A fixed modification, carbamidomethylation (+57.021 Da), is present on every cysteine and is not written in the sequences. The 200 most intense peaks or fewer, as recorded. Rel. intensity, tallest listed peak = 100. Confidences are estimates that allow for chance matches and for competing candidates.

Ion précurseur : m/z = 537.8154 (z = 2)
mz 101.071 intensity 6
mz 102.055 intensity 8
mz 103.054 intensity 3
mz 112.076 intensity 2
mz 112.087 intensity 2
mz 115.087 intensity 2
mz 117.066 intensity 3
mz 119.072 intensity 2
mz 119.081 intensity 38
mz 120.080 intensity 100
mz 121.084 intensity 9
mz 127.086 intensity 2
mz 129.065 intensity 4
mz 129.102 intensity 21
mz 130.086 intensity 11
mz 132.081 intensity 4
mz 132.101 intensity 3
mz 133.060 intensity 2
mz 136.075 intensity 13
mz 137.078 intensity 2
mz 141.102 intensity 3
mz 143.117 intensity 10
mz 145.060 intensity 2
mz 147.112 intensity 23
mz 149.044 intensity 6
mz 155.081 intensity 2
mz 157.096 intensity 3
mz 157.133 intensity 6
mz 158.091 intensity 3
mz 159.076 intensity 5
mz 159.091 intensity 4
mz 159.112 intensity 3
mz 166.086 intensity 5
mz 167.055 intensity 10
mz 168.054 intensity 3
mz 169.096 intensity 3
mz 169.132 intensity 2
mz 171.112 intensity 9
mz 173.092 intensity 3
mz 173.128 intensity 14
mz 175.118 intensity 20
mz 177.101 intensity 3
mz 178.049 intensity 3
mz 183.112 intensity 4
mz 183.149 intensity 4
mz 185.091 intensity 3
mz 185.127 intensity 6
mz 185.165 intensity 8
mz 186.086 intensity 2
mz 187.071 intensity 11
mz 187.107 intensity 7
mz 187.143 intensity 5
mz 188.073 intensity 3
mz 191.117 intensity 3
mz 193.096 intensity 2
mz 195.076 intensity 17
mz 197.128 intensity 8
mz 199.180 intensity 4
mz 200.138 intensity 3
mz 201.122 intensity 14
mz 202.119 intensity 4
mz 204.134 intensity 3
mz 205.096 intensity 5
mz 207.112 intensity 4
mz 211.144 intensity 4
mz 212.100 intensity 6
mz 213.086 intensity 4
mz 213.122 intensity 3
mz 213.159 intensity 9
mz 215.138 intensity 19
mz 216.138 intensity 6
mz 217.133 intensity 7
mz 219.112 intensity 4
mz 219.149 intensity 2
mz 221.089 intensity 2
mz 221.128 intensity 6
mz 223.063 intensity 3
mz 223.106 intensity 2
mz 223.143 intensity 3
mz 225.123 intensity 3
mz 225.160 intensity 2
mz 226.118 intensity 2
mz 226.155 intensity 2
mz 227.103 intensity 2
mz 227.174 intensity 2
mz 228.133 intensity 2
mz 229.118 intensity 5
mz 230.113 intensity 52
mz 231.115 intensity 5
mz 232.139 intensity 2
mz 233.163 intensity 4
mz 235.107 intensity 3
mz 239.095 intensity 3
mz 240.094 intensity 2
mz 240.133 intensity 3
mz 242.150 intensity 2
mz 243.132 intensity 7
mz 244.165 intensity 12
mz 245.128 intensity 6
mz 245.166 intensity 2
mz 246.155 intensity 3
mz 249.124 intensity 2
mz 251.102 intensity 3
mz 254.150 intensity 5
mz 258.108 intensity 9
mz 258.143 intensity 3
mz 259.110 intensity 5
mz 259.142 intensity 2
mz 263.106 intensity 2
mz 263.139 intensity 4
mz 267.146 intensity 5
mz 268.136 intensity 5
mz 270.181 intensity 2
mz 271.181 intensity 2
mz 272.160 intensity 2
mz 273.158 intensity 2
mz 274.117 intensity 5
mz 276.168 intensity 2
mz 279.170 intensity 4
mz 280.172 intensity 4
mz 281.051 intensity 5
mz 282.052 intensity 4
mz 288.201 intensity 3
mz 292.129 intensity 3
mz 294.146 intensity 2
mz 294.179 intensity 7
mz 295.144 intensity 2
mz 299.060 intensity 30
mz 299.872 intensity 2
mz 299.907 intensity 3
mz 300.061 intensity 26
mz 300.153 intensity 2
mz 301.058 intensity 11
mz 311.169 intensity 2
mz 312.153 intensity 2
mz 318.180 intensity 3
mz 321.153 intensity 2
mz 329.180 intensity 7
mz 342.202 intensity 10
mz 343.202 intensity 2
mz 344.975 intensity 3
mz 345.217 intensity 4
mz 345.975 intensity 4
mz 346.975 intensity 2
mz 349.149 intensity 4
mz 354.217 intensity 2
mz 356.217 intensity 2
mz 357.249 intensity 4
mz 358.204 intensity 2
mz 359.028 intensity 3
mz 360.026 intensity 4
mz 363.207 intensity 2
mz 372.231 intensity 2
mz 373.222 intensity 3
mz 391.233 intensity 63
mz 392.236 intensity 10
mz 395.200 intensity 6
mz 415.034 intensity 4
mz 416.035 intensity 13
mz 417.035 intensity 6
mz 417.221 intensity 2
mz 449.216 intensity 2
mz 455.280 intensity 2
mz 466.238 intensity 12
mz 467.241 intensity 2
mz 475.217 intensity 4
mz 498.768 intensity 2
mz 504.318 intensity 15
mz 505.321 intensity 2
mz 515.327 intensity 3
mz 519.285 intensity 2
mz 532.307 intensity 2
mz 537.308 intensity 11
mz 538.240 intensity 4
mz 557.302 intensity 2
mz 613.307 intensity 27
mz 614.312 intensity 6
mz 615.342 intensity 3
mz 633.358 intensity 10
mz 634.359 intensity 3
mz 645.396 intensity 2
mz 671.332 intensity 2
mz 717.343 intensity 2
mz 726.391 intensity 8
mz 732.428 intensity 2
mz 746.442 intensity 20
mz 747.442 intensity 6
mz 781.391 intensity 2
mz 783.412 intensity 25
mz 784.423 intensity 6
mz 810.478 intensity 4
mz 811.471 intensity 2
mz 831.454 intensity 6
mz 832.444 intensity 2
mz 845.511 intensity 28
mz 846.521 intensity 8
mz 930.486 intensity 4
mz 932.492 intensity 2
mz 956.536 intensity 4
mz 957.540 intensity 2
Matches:
1. TQVLELPFK | 0.99
Chemical formula: C51H83N11O14
Matched intensity: 35%
Cleavages seen: 7 of 8
Observed mass: 1073.616 Da
Termini: one end was not made by the enzyme
Peak annotations:
101.071 → immonium Q
102.055 → immonium E
120.080 → immonium F
121.084 → immonium F M+1
129.102 → y1-18
130.086 → y1-17
147.112 → y1
202.119 → a2
212.100 → b2-18
213.086 → b2-17
230.113 → b2
231.115 → b2 M+1
276.168 → y2-18
294.179 → y2
311.169 → b3-18
312.153 → b3-17
329.180 → b3
342.202 → internal VLE
343.202 → internal VLE M+1
356.217 → internal LEL
373.222 → y3-18
391.233 → y3
392.236 → y3 M+1
504.318 → y4
505.321 → y4 M+1
615.342 → y5-18
633.358 → y5
634.359 → y5 M+1
746.442 → y6
747.442 → y6 M+1
845.511 → y7
846.521 → y7 M+1
956.536 → y8-17
957.540 → y8-17 M+1

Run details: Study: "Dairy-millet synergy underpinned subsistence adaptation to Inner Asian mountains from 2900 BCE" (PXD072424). Organism(s): Homo sapiens. Sample conditions: material: dental calculus; extract: EDTA demineralization, FASP tryptic digest. The peptides come from proteins digested with trypsin. Measured on Q Exactive HF.